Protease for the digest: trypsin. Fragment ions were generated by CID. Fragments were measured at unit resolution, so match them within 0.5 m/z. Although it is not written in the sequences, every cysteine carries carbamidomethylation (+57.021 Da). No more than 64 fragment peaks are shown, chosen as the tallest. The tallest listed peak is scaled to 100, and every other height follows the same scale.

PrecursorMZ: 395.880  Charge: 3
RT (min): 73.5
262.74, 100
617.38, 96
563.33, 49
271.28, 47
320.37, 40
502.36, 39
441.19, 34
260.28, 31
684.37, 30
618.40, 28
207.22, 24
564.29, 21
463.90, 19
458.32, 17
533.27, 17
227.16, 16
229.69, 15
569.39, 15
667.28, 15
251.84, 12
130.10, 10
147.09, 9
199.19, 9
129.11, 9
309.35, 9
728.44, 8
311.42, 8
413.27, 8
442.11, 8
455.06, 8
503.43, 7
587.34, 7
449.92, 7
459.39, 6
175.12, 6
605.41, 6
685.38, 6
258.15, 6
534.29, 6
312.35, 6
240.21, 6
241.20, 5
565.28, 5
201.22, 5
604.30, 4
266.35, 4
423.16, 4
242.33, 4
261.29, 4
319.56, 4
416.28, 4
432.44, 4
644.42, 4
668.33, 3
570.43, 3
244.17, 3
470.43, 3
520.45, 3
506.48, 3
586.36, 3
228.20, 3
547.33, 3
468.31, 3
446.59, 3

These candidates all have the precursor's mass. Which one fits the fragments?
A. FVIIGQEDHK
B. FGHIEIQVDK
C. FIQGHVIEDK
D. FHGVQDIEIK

Pick D, FHGVQDIEIK.

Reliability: 99%
What each peak is: 617.38 [y5] | 502.36 [y4] | 441.19 [b4] | 260.28 [y2] | 684.37 [b6] | 618.40 [y5 isotope] | 463.90 [b8^2] | 569.39 [b5] | 667.28 [b6-NH3] | 251.84 [y4^2] | 130.10 [y1-NH3] | 147.09 [y1] | 129.11 [y1-H2O] | 309.35 [y5^2] | 728.44 [y6-NH3] | 413.27 [a4] | 442.11 [b4 isotope] | 503.43 [y4 isotope] | 685.38 [b6 isotope] | 668.33 [b6-NH3 isotope] | 570.43 [b5 isotope]